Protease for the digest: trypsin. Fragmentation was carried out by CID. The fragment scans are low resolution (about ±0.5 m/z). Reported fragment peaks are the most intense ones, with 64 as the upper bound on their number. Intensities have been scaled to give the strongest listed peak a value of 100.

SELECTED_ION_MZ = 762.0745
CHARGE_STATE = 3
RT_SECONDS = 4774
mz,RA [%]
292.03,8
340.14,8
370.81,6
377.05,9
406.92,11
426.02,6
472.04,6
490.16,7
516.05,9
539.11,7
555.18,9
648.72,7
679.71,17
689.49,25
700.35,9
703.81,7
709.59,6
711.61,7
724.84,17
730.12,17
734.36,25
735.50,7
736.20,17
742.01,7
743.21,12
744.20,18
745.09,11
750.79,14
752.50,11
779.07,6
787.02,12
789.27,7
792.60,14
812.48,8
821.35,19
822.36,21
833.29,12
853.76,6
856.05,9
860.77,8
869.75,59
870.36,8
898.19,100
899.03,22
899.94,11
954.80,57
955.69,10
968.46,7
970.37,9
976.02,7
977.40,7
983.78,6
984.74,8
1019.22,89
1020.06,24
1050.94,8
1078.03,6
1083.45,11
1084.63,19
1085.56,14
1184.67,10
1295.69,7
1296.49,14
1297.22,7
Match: SC[+57.0215]ELGPGILGNIFDGIQRPLK (0.90)
Modifications: carbamidomethylation on C2; Mass error: -1.3 ppm; Explained intensity: 41%; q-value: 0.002; Observed mass: 2283.202 Da; Order not fixed by the main ion series: S1-C2, L9-I16, Q17-K21
Annotation: 736.20 = y13²⁺; 792.60 = y14²⁺; 821.35 = y15²⁺; 869.75 = y16²⁺; 898.19 = y17²⁺; 954.80 = y18²⁺; 1019.22 = y19²⁺; 377.05 = b3; 490.16 = b4; 822.36 = b16²⁺; 340.14 = y3-NH3